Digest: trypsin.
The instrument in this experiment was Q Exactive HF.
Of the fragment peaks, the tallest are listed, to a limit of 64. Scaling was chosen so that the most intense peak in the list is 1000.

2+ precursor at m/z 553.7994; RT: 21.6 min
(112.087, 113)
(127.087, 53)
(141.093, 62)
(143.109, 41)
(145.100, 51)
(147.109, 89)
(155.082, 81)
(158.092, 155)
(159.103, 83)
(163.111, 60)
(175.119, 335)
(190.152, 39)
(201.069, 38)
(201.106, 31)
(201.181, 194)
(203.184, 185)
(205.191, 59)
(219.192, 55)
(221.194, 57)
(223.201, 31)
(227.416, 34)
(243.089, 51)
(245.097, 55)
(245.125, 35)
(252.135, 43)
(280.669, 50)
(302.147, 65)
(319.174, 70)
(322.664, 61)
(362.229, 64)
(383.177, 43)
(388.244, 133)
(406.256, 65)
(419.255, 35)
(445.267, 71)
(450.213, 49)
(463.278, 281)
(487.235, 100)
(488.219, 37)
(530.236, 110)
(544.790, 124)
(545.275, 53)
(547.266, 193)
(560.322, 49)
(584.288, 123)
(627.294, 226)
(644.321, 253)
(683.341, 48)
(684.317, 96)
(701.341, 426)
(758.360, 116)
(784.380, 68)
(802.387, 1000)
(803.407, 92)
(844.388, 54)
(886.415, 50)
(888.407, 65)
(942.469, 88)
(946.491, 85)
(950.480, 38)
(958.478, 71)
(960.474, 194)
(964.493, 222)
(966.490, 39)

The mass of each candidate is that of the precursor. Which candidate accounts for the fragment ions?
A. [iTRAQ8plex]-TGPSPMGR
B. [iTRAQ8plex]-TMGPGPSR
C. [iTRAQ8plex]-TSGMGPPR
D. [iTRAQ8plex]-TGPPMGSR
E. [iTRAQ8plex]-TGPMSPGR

D
How many b and y ions does each candidate match? 7 for A, 3 for B, 3 for C, 9 for D and 7 for E.

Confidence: 0.99
Explained peaks: [(701.341, "y7"), (175.119, "y1"), (463.278, "b2"), (644.321, "y6"), (627.294, "y6-NH3"), (547.266, "y5"), (158.092, "y1-NH3"), (544.790, "prec-H2O(2+)"), (112.087, "immonium R-NH3"), (530.236, "y5-NH3"), (684.317, "y7-NH3"), (445.267, "b2-H2O"), (319.174, "y3"), (302.147, "y3-NH3"), (406.256, "b1"), (322.664, "y6(2+)"), (450.213, "y4"), (683.341, "y7-H2O"), (383.177, "internal-GPPM"), (252.135, "internal-GPP"), (245.125, "y2-NH3")]